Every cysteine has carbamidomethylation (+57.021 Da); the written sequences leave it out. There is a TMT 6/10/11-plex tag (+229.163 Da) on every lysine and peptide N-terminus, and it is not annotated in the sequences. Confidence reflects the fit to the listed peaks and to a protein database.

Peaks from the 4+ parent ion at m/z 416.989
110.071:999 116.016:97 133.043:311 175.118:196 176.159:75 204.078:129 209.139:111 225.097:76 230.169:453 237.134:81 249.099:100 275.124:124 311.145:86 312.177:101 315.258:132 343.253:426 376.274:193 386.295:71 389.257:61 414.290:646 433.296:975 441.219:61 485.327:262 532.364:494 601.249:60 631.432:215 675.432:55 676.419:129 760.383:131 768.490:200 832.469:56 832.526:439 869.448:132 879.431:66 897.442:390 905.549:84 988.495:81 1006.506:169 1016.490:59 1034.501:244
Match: IAACDHHVVGK, 99%
Modified residues: only the fixed ones; Formula: C67[13C]8H123N19[15N]2O19S; Calculated mass: 1663.9234 Da; Protein match: Peptidase C1A papain C-terminal domain-containing protein (NEMVEDRAFT_v1g191860, A7SNX0); Taxon: Nematostella vectensis
Peak assignments: 110.071 imm H | 133.043 imm C(cam) | 209.139 internal HV-CO | 230.169 cleaved tag | 237.134 internal HV | 275.124 internal HH | 315.258 a1+ | 343.253 b1+ | 376.274 y1+ | 386.295 a2+ | 414.290 b2+ | 433.296 y2+ | 485.327 b3+ | 532.364 y3+ | 631.432 y4+ | 760.383 b5+ | 768.490 y5+ | 869.448 a6+ | 879.431 b6-H2O+ | 897.442 b6+ | 905.549 y6+ | 1006.506 a7+ | 1016.490 b7-H2O+ | 1034.501 b7+

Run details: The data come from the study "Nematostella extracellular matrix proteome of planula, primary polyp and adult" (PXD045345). The sample was prepared from Nematostella vectensis. The sample: material: decellularized mesoglea (extracellular matrix). Enzyme: trypsin. Note that the instrument was Q Exactive.